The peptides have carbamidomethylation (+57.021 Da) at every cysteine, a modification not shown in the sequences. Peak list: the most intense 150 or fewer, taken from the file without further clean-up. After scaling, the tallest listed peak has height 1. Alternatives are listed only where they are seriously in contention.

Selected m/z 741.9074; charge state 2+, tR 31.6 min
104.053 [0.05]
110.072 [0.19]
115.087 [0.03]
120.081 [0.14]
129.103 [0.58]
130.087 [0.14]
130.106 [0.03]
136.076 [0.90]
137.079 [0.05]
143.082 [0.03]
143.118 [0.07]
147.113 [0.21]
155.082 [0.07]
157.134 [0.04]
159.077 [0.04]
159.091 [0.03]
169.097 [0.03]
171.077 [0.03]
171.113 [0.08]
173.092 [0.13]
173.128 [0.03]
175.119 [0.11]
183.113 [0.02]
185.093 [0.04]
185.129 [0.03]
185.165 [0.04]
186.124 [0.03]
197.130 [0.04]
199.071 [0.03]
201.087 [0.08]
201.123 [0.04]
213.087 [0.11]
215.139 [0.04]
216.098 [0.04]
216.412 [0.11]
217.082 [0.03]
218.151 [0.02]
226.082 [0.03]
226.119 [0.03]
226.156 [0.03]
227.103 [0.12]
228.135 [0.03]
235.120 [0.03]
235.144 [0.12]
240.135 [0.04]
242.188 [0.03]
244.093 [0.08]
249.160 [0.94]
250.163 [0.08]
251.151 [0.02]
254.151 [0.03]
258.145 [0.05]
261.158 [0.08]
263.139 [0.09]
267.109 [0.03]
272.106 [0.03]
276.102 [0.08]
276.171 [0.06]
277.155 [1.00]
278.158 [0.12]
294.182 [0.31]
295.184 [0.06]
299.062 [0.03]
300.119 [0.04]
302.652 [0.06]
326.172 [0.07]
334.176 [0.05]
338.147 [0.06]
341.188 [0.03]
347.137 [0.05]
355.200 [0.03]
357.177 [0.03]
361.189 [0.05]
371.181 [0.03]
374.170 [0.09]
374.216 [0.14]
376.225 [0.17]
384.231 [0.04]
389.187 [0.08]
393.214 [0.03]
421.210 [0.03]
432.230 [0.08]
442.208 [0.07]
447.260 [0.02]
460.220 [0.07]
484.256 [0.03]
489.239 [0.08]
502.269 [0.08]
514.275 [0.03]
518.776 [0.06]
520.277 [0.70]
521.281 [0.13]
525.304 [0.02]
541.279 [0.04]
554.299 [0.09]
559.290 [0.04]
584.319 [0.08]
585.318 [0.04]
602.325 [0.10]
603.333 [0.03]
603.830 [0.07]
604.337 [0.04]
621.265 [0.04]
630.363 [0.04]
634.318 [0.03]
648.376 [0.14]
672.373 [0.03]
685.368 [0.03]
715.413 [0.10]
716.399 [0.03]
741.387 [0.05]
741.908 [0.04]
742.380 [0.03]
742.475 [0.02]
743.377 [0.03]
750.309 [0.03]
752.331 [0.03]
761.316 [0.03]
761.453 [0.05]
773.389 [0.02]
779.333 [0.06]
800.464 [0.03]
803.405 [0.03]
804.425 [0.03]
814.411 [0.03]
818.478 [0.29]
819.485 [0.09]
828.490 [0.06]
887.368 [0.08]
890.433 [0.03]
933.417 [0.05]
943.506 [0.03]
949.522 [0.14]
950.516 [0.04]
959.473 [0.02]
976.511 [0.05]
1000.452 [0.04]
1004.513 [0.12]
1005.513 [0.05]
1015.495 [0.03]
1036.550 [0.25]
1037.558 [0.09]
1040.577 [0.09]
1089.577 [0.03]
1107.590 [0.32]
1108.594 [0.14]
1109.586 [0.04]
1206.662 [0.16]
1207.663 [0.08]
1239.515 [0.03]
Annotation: 147.113 is y1 | 294.182 is y2 | 520.277 is y4 | 648.376 is y5 | 761.453 is y6 | 818.478 is y7 | 949.522 is y8 | 1036.550 is y9 | 518.776 is y9^2 | 1107.590 is y10 | 554.299 is y10^2 | 1206.662 is y11 | 603.830 is y11^2 | 685.368 is y12^2 | 277.155 is b2 | 376.225 is b3 | 447.260 is b4 | 129.103 is y1-H2O | 130.087 is y1-NH3 | 276.171 is y2-H2O | 502.269 is y4-H2O | 630.363 is y5-H2O | 800.464 is y7-H2O | 1089.577 is y10-H2O | 249.160 is a2 | 741.908 is parent^2 | 143.118 is int VA-CO | 159.077 is int AS | 171.113 is int VA | 226.156 is int KP | 227.103 is int PE | 235.144 is int YV-CO | 240.135 is int VAS-H2O | 242.188 is int LK | 258.145 is int VAS | 263.139 is int YV | 276.102 is int SMG | 334.176 is int YVA | 347.137 is int ASMG | 355.200 is int KPE | 374.170 is int PEF | 389.187 is int VASM | 421.210 is int YVAS | 104.053 is imm M | 120.081 is imm F | 136.076 is imm Y | 130.106 is y1-H2O 13C | 137.079 is imm Y 13C | 250.163 is a2 13C | 278.158 is b2 13C | 295.184 is y2 13C | 521.281 is y4 13C | 604.337 is y11^2 13C | 819.485 is y7 13C | 1037.558 is y9 13C | 1108.594 is y10 13C | 1207.663 is y11 13C
What it could be:
1) LYVASMGLKPEFK: very strong
Mods: none | Chemical formula: C70H111N15O18S | Theoretical neutral mass: 1481.7952 Da | Mass error: +3.4 ppm | Explained intensity: 67% | Cleavages seen: 11 of 12 | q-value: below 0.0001 | Observed mass: 1481.800 Da | Residues whose order the peaks leave open: P10-E11

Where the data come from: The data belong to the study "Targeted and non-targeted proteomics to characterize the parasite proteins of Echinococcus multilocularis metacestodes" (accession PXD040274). Sample source (organism): Echinococcus multilocularis. The sample: material: metacestode vesicle tissue; method: nanoLC C18, Q Exactive, data-dependent label-free. Proteolytic enzyme: trypsin. Method used for fragmentation: HCD.